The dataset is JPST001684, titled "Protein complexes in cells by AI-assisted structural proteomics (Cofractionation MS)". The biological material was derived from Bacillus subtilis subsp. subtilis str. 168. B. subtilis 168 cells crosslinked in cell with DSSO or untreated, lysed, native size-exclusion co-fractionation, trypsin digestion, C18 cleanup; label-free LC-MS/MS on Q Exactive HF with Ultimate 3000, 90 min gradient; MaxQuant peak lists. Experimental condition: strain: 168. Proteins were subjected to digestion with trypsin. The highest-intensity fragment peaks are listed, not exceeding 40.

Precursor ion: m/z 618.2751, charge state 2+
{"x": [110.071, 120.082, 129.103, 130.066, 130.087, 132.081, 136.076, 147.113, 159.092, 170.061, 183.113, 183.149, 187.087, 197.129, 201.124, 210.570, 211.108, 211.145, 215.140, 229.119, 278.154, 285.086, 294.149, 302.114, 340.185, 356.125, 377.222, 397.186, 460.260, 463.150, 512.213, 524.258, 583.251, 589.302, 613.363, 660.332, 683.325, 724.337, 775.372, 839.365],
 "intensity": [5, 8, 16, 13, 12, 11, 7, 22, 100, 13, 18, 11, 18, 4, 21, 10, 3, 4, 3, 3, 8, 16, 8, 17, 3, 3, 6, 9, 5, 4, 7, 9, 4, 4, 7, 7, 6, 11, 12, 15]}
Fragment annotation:
- y1 +K, 147.113
- y2 +M, 278.154
- y3 +V, 377.222
- y4 +M[Oxidation], 524.258
- y6 +AE, 724.337
- y7 +D, 839.365
- b2 +[Gln->pyro-Glu]-QV, 211.108
- b3 +W, 397.186
- b4 +D, 512.213
- b5 +A, 583.251
- y1-H2O, 129.103
- y1-NH3, 130.087
- y4-CH4SO, 460.260
- y5-CH4SO, 589.302
- y7-CH4SO, 775.372
- a2, 183.113
- int(WD), 302.114
- int(DAEM[Oxidation]), 463.150
- immonium W, 159.092
Candidates, best first:
- [Gln->pyro-Glu]-QVWDAEM[Oxidation]VMK: 95%
Modified residues: cyclisation to pyroglutamate on the N-terminus and oxidation on M7
Elemental formula: C54H82N12O17S2
Calculated monoisotopic mass: 1234.5362 Da
Mass error: -0.5 ppm
Intensity explained: 61%
Protein: Alanine dehydrogenase (ald, Q08352)
Position in protein: 63-72
Residues the ladder does not order: Q1-V2